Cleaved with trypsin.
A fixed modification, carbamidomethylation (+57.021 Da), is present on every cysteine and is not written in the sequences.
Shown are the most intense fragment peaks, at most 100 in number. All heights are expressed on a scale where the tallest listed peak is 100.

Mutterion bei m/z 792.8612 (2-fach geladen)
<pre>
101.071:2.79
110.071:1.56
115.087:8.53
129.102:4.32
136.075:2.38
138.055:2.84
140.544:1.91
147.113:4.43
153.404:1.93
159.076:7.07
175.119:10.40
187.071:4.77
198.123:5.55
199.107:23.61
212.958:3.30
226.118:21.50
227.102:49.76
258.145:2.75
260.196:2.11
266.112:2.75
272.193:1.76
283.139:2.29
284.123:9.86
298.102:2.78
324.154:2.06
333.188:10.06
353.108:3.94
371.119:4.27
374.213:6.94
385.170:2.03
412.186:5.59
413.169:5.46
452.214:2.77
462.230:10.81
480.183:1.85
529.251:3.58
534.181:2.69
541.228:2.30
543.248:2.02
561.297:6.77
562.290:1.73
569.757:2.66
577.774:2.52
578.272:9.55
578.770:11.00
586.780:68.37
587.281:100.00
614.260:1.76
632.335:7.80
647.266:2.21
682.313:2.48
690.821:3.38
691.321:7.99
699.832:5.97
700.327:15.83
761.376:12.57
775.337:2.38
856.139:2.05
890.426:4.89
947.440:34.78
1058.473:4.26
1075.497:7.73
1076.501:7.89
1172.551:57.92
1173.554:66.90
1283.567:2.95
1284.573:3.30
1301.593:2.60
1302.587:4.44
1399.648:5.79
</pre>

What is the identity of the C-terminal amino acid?
Arginine (R).

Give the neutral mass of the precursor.
1583.708 Da, i.e. (m/z − 1.00728) × 2.

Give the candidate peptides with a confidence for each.
DAPEPQGEEAVEGTR
How sure: 99%

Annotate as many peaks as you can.
101.071 (imm(Q)), 159.076 (a2), 175.119 (y1), 187.071 (b2), 198.123 (PQ-28 internal), 199.107 (PE-28 internal), 226.118 (PQ internal), 227.102 (PE internal), 266.112 (b3-18), 283.139 (PQG internal), 284.123 (b3), 324.154 (PEP internal), 333.188 (y3), 385.170 (a4), 413.169 (b4), 452.214 (PEPQ internal), 462.230 (y4), 529.251 (y10-18^2), 561.297 (y5), 577.774 (y11-18^2), 586.780 (y11^2), 632.335 (y6), 690.821 (y13-18^2), 699.832 (y13^2), 761.376 (y7), 890.426 (y8), 947.440 (y9), 1058.473 (y10-17), 1075.497 (y10), 1076.501 (y10 iso1), 1172.551 (y11), 1173.554 (y11 iso1), 1284.573 (y12-17), 1301.593 (y12)